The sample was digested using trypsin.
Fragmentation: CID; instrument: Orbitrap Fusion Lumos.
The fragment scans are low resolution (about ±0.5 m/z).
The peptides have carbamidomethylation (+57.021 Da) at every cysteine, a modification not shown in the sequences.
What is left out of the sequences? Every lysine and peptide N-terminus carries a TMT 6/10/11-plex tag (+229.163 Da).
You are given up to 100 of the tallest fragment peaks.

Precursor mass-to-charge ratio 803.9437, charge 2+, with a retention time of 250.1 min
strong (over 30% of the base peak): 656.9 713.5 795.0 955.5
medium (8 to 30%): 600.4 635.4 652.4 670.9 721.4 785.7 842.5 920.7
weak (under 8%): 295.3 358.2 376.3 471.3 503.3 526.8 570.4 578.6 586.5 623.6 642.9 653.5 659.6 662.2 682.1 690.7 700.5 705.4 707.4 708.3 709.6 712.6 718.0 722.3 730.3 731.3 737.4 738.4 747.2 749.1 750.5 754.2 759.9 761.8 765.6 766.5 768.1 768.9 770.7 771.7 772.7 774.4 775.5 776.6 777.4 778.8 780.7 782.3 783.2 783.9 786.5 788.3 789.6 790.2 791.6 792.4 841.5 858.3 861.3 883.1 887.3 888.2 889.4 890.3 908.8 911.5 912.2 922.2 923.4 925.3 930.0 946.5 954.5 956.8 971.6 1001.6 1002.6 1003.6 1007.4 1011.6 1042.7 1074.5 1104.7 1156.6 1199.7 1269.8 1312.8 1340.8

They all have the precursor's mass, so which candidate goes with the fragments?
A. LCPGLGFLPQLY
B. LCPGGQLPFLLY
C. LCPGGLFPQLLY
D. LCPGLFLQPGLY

Choice B (LCPGGQLPFLLY). Counting the matched b and y ions gives 9 for A, 12 for B, 9 for C and 9 for D.

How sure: 98%
Fragment ions: 295.3 = y2, 503.3 = b2, 600.4 = b3, 635.4 = y5-NH3, 652.4 = y5, 653.5 = y5 iso1, 795.0 = precursor-H2O^2, 842.5 = b6, 955.5 = b7, 1104.7 = y10, 1199.7 = b9, 1312.8 = b10